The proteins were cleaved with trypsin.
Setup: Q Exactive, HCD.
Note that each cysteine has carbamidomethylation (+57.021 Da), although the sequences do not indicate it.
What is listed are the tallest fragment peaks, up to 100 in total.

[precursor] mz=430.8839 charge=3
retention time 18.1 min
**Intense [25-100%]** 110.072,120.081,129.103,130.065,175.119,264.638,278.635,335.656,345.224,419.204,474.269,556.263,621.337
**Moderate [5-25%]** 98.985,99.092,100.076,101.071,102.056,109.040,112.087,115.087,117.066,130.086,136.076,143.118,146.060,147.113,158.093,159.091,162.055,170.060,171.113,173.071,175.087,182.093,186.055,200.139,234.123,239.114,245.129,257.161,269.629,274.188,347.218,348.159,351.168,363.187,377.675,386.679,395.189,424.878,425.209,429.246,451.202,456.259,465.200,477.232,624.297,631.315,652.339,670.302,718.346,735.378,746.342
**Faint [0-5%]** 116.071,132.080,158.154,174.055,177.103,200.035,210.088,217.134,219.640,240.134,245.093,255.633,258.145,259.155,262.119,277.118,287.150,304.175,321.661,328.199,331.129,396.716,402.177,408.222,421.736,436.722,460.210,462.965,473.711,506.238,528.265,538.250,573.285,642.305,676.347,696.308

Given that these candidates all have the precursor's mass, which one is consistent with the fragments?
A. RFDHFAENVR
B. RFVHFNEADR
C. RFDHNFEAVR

It's C: RFDHNFEAVR.

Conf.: 99%
Peak labels:
102.056 imm. E
110.072 imm. H
112.087 imm. R-NH3
120.081 imm. F
143.118 int AV-CO
158.093 y1-NH3
171.113 int AV
175.119 y1
234.123 int NF-CO
257.161 y2-NH3
262.119 int NF
269.629 b4-H2O++
274.188 y2
277.118 int FE
278.635 b4++
287.150 b2-NH3
304.175 b2
328.199 y3-NH3
335.656 b5++
345.224 y3
402.177 b3-NH3
419.204 b3
424.878 precursor-H2O+++
425.209 precursor-NH3+++
436.722 y7++
456.259 y4-H2O
465.200 b7-NH3++
473.711 b7++
474.269 y4
528.265 a4
538.250 b4-H2O
556.263 b4
621.337 y5
670.302 b5
718.346 y6-NH3
735.378 y6